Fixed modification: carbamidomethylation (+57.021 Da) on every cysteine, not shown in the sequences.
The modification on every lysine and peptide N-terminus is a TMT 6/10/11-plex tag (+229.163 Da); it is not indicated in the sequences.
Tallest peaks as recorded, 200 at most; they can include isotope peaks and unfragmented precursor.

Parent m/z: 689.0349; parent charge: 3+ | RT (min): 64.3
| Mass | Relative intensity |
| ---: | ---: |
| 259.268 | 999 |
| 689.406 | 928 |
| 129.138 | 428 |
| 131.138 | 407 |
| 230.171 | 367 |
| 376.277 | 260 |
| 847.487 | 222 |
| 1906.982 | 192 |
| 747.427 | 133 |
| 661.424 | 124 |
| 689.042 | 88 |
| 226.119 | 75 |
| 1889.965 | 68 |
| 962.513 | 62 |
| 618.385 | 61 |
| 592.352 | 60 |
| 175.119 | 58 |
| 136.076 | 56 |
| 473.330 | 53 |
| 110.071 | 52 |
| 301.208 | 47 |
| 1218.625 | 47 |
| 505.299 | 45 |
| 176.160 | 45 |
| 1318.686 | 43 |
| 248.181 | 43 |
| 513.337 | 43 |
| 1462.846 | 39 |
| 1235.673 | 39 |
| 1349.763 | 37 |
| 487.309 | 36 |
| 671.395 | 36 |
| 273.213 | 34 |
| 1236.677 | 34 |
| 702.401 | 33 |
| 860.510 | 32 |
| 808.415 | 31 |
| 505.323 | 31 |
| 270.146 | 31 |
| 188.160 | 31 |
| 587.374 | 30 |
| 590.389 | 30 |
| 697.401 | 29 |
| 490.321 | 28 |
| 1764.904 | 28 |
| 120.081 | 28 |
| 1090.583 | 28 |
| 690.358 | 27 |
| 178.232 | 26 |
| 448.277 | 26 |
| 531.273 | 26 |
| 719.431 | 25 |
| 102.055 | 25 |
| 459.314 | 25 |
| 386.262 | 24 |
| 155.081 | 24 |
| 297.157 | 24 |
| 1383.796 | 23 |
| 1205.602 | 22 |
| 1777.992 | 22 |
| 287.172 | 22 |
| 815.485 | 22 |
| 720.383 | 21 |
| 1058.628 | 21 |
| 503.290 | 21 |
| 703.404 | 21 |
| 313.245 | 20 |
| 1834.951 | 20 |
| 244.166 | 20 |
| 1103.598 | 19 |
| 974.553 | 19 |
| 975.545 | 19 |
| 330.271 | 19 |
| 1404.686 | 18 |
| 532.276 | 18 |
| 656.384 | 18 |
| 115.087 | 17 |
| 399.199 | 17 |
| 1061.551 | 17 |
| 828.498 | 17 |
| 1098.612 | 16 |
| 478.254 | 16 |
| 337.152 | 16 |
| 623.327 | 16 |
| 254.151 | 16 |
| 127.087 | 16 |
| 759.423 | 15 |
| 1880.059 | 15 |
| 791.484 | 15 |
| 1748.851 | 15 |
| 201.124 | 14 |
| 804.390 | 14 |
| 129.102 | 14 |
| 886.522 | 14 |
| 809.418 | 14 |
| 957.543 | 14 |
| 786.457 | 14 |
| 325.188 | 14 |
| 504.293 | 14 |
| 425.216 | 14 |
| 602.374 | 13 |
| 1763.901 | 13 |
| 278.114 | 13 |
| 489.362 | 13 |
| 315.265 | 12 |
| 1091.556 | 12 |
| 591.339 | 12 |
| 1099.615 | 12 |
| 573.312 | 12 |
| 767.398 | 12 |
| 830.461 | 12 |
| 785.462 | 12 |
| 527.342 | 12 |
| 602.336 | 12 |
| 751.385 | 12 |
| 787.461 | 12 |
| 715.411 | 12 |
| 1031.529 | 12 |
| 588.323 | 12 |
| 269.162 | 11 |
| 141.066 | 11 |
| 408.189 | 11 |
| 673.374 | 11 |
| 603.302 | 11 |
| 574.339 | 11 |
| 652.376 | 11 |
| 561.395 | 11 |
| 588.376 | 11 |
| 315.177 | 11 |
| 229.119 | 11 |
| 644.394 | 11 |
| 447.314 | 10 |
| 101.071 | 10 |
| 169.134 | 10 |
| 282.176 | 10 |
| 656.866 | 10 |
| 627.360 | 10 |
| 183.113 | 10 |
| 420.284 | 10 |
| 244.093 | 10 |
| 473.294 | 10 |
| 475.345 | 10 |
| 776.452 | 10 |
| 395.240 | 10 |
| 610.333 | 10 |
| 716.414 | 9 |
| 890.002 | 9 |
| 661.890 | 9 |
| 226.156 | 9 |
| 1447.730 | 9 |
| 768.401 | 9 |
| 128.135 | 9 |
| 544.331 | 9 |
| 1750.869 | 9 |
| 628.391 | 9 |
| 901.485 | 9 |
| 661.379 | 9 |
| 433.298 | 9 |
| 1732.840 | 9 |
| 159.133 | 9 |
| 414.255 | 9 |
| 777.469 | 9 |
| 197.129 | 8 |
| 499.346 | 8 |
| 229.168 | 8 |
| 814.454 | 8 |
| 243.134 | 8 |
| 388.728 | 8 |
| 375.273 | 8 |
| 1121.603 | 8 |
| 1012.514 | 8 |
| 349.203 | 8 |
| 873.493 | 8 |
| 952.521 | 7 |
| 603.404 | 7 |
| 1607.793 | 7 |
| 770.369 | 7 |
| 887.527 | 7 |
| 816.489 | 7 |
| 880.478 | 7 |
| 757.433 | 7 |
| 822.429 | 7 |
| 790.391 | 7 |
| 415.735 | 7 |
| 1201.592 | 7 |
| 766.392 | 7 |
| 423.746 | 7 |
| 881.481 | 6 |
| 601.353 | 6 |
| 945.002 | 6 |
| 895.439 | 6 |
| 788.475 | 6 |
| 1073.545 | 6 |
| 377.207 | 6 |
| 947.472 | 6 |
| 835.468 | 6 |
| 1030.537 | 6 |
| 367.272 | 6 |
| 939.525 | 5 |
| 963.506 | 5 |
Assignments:
y_1 +R: 175.119
y_3 +KE: 661.424
y_4 +D: 776.452
y_4 2+: 388.728
y_5 +A: 847.487
y_6 +N(deam): 962.513
y_7 +E: 1091.556
y_8 +N: 1205.602
y_8 2+: 603.302
y_9 +L: 1318.686
y_10 +E: 1447.730
y_13 +FGL: 1764.904
b_1 +A: 301.208
b_2 +F: 448.277
b_3 +G: 505.299
b_4 +L: 618.385
b_5 +E: 747.427
b_6 +L: 860.510
b_7 +N: 974.553
b_8 +E: 1103.598
b_9 +N(deam): 1218.625
b_11 +AD: 1404.686
y_3-NH3: 644.394
y_4-NH3: 759.423
y_5-NH3: 830.461
y_5-NH3 2+: 415.735
y_7-H2O: 1073.545
b_9-NH3: 1201.592
a_1: 273.213
a_2: 420.284
a_4: 590.389
a_5: 719.431
p 3+: 689.042
int(ADK): 544.331
int(DKE): 602.336
int(ADKE): 673.374
imm. E: 102.055
imm. F: 120.081
tag ion: 230.171
reporter ion: 128.135
reporter ion: 129.138
reporter ion: 131.138
What it could be:
  AFGLELNEN(deam)ADKER - confident, 99%
Molecular formula: C84[13C]8H147N21[15N]2O30 | Theoretical neutral mass: 2064.0893 Da | Share of listed intensity explained: 34% | Species: Bacillus subtilis

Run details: The material is from Bacillus subtilis PY79. Sample conditions: strain: PY79; material: mature spores; extract: high pH reversed-phase peptide fraction; fraction: 3. Enzymatic digestion was performed using trypsin. These spectra were measured on Orbitrap Fusion.